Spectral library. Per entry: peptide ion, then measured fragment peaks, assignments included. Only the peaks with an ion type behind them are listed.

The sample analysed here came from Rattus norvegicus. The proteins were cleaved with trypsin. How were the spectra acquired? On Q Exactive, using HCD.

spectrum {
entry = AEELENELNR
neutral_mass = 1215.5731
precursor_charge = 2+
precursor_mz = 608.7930
       MZ rel. int.     label
  158.093        16    y1-NH3
  173.092       841        a2
  175.119       201        y1
  183.076        26    b2-H2O
  201.086       976        b2
  215.138       173 internal-EL-CO
  216.098        25 internal-EN-CO
  225.123        83 internal-EL-H2O
  226.083        26 internal-EN-H2O
  231.096        17 internal-EE-CO
  241.082        63 internal-EE-H2O
  243.133       126 internal-EL
  244.092        88 internal-EN
  259.092        93 internal-EE
  272.135        69    y2-NH3
  289.162       180        y2
  312.119        66    b3-H2O
  330.129       449        b3
  355.124        36 internal-ENE-H2O
  357.176        67 internal-LEN
  373.135        29 internal-ENE
  385.216        18    y3-NH3
  402.246       322        y3
  415.216        21        a4
  443.211        30        b4
  513.277        39    y4-H2O
  531.288       194        y4
  628.304       148    y5-NH3
  645.329       830        y5
  756.361       142    y6-H2O
  757.349       192    y6-NH3
  774.372      1000        y6
  870.435        77    y7-NH3
  887.456       754        y7
  998.484       181    y8-H2O
 1016.497       648        y8
 1127.524        28    y9-H2O
}
Probability: 99%

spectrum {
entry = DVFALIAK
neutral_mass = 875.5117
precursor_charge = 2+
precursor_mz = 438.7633
       MZ rel. int.     label
  147.113        66        y1
  157.133        16 internal-AL-CO
  185.128        33 internal-AL
  187.108      1000        a2
  191.117        53 internal-FA-CO
  199.180        31 internal-LI-CO
  200.139        25    y2-H2O
  215.102       105        b2
  218.150       181        y2
  219.112       205 internal-FA
  227.175        25 internal-LI
  298.212        55 internal-ALI
  331.234       136        y3
  332.197       297 internal-FAL
  362.170        18        b3
  369.250        31 internal-ALIA
  444.318       107        y4
  515.354       159        y5
  662.422       405        y6
}
Probability: 99%

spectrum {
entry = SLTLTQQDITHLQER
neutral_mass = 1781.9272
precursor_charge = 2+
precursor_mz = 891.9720
       MZ rel. int.     label
  173.129       517        a2
  175.118       432        y1
  187.144       237 internal-LT-CO
  197.128        83 internal-LT-H2O
  201.123       566        b2
  215.139       145 internal-LT
  230.113       123 internal-TQ
  284.160       613    b3-H2O
  302.170       680        b3
  304.160       136        y2
  397.244       380    b4-H2O
  432.219       425        y3
  498.296       125    b5-H2O
  545.304       373        y4
  625.806       138 y10-NH3++
  634.322       134     y10++
  682.359       535        y5
  684.848       108     y11++
  741.382       273     y12++
  783.410      1000        y6
  791.908       124     y13++
  883.457        89 precursor-NH3++
 1011.518       939        y8
 1122.546       333    y9-NH3
 1139.579       775        y9
 1250.606       323   y10-NH3
 1251.618       351 y10-NH3 iso1
 1267.635       730       y10
 1368.685       970       y11
 1481.755       245       y12
}
Probability: 99%

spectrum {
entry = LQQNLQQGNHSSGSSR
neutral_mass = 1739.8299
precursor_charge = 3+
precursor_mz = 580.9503
       MZ rel. int.     label
  158.092        23    y1-NH3
  175.119       118        y1
  186.088        23 internal-QG
  200.138        43 internal-NL-CO
  214.155        33        a2
  225.123       204    b2-NH3
  228.134        30 internal-NL
  242.149       626        b2
  243.107       147 internal-QN
  257.123        67 internal-QQ
  262.151        27        y2
  356.192       166 internal-QNL
  359.168        59      y7++
  370.208        54        b3
  406.203       138        y4
  416.191        36      y8++
  436.190        41  y9-NH3++
  444.698       182      y9++
  467.225       145    b4-NH3
  484.249       137        b4
  493.235       332        y5
  499.720       143 y10-H2O++
  500.220       208 y10-NH3++
  508.726       144     y10++
  563.751       238 y11-H2O++
  564.245       482 y11-NH3++
  572.760       228     y11++
  620.788        42 y12-NH3++
  629.298       312     y12++
  677.811       145 y13-NH3++
  686.321       270     y13++
  717.320       316        y7
  741.344       277 y14-H2O++
  741.837      1000 y14-NH3++
  750.347       237     y14++
  805.865       212 y15-NH3++
  831.365        44        y8
  888.388       465        y9
  999.423       207   y10-NH3
 1016.445       330       y10
 1127.483        42   y11-NH3
 1144.502       229       y11
 1257.583        77       y12
}
Probability: 99%

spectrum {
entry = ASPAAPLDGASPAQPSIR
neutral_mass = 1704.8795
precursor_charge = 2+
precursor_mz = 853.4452
       MZ rel. int.     label
  141.102        56 internal-PA-CO
  169.097       187 internal-PA
  175.119        34        y1
  183.150        62 internal-PL-CO
  185.092        14 internal-SP
  211.144        33 internal-PL
  238.119        65    b3-H2O
  240.134       253 internal-PAA
  256.129        72        b3
  297.156        12 internal-PAQ
  299.172        37        a4
  309.156        31    b4-H2O
  326.171        79 internal-PLD
  327.167       167        b4
  370.209        54        a5
  380.192        81    b5-H2O
  383.194        13 internal-PLDG
  397.211        22 internal-APLD
  398.204       128        b5
  426.237        16 internal-QPSI
  450.272        17 internal-PAAPL
  454.230        32 internal-PLDGA
  472.288       213        y4
  495.257        12        b6
  541.263        42 y11-NH3++
  565.300        36 internal-PAAPLD
  600.349        21        y5
  645.849        29 y13-H2O++
  654.850       162     y13++
  690.368        35     y14++
  751.411        18    y7-NH3
  768.437       292        y7
  774.414        65     y16++
  780.389        19        b9
  855.469       206        y8
  926.502        59        y9
  966.504        13   y10-NH3
  983.528       378       y10
 1081.528        13   y11-NH3
 1098.555       238       y11
 1211.639        77       y12
 1290.677        25   y13-H2O
 1291.685        31 y13-H2O iso1
 1308.693      1000       y13
 1379.730        83       y14
}
Probability: 99%